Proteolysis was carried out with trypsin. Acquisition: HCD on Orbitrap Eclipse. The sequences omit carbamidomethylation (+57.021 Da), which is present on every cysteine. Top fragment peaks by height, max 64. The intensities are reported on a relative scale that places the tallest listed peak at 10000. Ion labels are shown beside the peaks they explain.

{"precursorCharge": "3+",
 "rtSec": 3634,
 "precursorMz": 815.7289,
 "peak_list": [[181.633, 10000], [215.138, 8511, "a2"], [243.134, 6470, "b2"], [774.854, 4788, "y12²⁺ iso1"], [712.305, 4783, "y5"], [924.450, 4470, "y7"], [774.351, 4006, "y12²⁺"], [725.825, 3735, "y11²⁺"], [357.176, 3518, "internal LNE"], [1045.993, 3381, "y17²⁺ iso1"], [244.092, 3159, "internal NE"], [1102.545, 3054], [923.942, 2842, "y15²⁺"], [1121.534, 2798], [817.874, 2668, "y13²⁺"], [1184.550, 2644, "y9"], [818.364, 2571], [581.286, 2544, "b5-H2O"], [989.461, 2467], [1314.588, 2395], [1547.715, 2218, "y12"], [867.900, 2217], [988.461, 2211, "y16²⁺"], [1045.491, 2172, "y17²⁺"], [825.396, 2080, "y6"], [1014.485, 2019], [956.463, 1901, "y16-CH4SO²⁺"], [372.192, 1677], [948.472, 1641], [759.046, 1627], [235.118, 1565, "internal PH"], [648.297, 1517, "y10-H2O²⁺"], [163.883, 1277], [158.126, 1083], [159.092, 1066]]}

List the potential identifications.
ELLNEIVSPHEMEVIFENM[Oxidation]R - 0.99